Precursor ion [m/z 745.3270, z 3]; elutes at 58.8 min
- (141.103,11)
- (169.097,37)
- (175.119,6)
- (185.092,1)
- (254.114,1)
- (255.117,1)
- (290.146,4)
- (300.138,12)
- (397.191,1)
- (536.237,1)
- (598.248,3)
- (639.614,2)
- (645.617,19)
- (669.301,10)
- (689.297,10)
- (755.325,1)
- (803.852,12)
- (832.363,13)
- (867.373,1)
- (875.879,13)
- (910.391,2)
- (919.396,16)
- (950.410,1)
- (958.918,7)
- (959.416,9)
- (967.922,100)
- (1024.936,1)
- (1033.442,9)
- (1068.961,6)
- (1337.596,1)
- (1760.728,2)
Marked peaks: 175.119 y(1) +R; 290.146 y(2) +D; 1337.596 y(12); 669.301 y(12)^2; 755.325 y(14)^2 +GD; 803.852 y(15)^2 +P; 832.363 y(16)^2 +G; 875.879 y(17)^2 +S; 919.396 y(18)^2 +S; 967.922 y(19)^2 +P; 645.617 y(19)^3; 1033.442 y(20)^2 +M; 689.297 y(20)^3; 1068.961 y(21)^2 +A; 169.097 b(2) +PA; 300.138 b(3) +M; 397.191 b(4) +P; 867.373 y(17)-NH3^2; 910.391 y(18)-H2O^2; 958.918 y(19)-H2O^2; 959.416 y(19)-NH3^2; 1024.936 y(20)-NH3^2; 141.103 a(2); 185.092 internal PS
Proposed peptide: PAMPSSGPGDTSSSAAEREEDR
Posterior probability: 99%
Modified residues: none
Mass error: +1.7 ppm
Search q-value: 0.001
From protein: DNA (cytosine-5)-methyltransferase 3A (DNMT3A, Q9Y6K1)
Residues: 2-23
Residues the ladder does not order: G9-D10, T11-E20

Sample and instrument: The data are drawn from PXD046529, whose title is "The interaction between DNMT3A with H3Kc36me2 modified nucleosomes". Sampled organism(s): Homo sapiens. The sample: material: recombinant DNMT3A1 (1-427) in complex with H3Kc36me2 nucleosomes; treatment: EDC/sulfo-NHS cross-linking; extract: gel bands above DNMT3A1 1-427, tryptic digest. Proteolysis was carried out with trypsin. Instrument for these spectra: Orbitrap Fusion Lumos.